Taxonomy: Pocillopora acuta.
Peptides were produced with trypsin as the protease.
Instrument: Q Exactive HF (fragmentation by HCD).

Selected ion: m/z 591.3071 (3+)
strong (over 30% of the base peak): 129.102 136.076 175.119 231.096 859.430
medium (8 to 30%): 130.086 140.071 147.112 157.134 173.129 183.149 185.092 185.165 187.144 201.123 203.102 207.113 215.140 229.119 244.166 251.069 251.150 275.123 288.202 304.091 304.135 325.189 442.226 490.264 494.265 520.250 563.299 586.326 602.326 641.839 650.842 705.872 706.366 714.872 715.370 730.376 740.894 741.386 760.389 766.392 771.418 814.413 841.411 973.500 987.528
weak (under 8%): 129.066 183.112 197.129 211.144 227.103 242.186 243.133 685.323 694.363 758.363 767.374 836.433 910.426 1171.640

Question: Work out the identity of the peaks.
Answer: y1 175.119; y2 288.202; y5 602.326; y6 730.376; y7 859.430; y8 987.528; y8²⁺ 494.265; y10 1171.640; y10²⁺ 586.326; y11²⁺ 650.842; y12²⁺ 714.872; y13²⁺ 771.418; b2 231.096; y7-H2O 841.411; y11-H2O²⁺ 641.839; y12-H2O²⁺ 705.872; y12-NH3²⁺ 706.366; a2 203.102; int(IQEA) 442.226; y12²⁺ iso1 715.370

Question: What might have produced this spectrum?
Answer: {"TEIQEAIKEQGEQIR": "90%"}

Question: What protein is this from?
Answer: histidine--tRNA ligase (pdam_00001650, A0A3M6UPG9, Pocillopora damicornis), residues 11 to 25; number of other genes with the same peptide: 1.

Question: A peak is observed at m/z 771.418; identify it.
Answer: You are looking at y13²⁺ at m/z 771.418, which corresponds to the last 13 residues (IQEAIKEQGEQIR), charge 2+.

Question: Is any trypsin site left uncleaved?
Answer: 1 (after K8).